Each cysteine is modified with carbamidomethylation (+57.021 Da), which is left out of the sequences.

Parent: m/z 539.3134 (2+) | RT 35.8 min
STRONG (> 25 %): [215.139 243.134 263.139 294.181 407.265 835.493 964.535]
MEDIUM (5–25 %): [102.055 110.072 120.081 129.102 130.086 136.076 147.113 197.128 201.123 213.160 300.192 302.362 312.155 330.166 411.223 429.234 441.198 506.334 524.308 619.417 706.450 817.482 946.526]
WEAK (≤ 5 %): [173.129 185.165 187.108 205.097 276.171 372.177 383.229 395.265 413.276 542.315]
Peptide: LEESIVLFK [very high]
Modifications: none
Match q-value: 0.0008
Order not shown by the fragments: none
Annotation: 147.113 -> y1; 294.181 -> y2; 407.265 -> y3; 506.334 -> y4; 619.417 -> y5; 706.450 -> y6; 835.493 -> y7; 964.535 -> y8; 243.134 -> b2; 372.177 -> b3; 129.102 -> y1-H2O; 130.086 -> y1-NH3; 276.171 -> y2-H2O; 817.482 -> y7-H2O; 946.526 -> y8-H2O; 441.198 -> b4-H2O; 215.139 -> a2; 173.129 -> int SI-CO; 185.165 -> int IV-CO; 201.123 -> int SI; 213.160 -> int IV; 300.192 -> int SIV; 312.155 -> int ESI-H2O; 330.166 -> int ESI; 413.276 -> int SIVL; 429.234 -> int ESIV; 102.055 -> immonium E; 120.081 -> immonium F

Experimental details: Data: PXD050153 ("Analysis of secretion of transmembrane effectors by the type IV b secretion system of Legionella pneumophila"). The sample was sourced from Legionella pneumophila. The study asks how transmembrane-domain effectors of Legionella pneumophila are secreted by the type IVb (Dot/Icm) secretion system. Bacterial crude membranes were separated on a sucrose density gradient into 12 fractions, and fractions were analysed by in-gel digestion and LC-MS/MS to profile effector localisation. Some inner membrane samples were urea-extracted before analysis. Proteins were proteolysed with trypsin. Measured on Q Exactive (HCD).